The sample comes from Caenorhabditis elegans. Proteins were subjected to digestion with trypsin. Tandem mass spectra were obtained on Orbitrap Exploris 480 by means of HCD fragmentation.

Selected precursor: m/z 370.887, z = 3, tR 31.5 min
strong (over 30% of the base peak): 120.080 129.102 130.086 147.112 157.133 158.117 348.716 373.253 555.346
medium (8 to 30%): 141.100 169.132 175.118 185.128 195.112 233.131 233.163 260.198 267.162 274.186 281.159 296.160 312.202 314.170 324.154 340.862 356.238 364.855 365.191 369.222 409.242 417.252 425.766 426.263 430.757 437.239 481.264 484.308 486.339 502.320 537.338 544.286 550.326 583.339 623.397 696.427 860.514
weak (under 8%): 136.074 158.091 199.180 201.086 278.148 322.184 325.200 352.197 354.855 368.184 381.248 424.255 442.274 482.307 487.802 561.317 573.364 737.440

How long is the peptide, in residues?
Its length is 9 residues.

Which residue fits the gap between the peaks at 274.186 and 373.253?
A residue mass of 99.068, that of valine (V), matches the observed gap of 99.067.

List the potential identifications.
{"M[+15.9949]LLNHLVVR": 0.99}

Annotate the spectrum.
ion	m/z
y1-NH3	158.091
y1	175.118
a2	233.131
y2	274.186
y5^2	312.202
y6^2	369.222
y3	373.253
y7-NH3^2	417.252
b4-CH4SO	424.255
y7^2	425.766
y8^2	482.307
y4	486.339
b5-CH4SO	561.317
y5	623.397
y6	737.440

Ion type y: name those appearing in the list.
y1, y2, y3, y4, y5, y6, y7 and y8.

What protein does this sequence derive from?
Protein let-418 (let-418, G5EBZ4), residues 1068 to 1076.

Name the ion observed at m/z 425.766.
The ion y7^2 gives the peak at m/z 425.766; it corresponds to the last 7 residues (LNHLVVR), charge 2+.